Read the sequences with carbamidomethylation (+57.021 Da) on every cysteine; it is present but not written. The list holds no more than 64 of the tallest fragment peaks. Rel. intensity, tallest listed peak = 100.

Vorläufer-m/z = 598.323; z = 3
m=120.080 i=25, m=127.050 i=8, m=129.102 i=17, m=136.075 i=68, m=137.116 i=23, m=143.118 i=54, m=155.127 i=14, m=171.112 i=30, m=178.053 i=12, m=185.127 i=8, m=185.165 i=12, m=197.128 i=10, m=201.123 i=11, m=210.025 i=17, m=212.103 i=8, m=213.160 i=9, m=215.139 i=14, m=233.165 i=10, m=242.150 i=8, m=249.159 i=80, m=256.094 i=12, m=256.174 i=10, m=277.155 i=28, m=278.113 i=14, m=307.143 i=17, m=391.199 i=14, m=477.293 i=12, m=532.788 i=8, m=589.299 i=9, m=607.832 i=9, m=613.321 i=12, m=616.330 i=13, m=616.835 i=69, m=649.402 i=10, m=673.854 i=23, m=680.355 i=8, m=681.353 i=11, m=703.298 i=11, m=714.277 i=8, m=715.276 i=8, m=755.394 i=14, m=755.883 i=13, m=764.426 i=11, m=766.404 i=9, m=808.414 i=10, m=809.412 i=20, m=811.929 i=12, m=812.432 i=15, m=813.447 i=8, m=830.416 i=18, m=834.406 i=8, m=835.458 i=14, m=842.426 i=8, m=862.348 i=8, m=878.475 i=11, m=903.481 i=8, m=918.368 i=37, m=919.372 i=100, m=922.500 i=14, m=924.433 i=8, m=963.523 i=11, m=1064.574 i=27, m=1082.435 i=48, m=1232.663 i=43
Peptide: AVIYNPATQADWTAK[Label:13C(6)15N(2)]K[Label:13C(6)15N(2)]
Conf.: near certain
Close rivals: nothing close
Modifications: a heavy SILAC label on K15 and a heavy SILAC label on K16
Molecular formula: C69[13C]12H125N17[15N]4O24
Calculated mass: 1791.9490 Da
Intensity explained: 38%
Bonds covered: 10 of 15
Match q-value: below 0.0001
Protein match: Myosin-10 (MYH10, P35580)
Taxon: Homo sapiens
Neutral mass: 1791.947 Da
Stretches of unproven order: A1-V2, P6-A7, W12-K15
Ions assigned: immonium Y = 136.08, y1-H2O = 137.12, a2 = 143.12, y1 = 155.13, b2 = 171.11, int IYN = 391.20, y9^2 = 532.79, y11-H2O^2 = 607.83, y11^2 = 616.84, y5 = 649.40, y12^2 = 673.85, y13^2 = 755.39, y6 = 764.43, y14^2 = 811.93, b8-H2O = 812.43, y7 = 835.46, y8 = 963.52, y9 = 1064.57, y11 = 1232.66

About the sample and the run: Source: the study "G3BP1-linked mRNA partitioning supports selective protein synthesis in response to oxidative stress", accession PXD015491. Sample source (organism): Homo sapiens. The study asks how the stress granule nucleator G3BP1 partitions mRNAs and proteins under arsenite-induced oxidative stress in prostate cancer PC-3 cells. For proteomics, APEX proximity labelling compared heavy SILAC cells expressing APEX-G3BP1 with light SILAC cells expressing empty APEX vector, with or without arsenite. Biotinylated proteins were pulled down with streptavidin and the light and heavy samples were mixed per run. Experimental condition: strain: PC-3; material: cells; extract: streptavidin pull-down of APEX-biotinylated proteins; silac mix: light empty-vector APEX control and heavy APEX-G3BP1. The protease here was trypsin. Data were collected with HCD fragmentation on Orbitrap Fusion Lumos.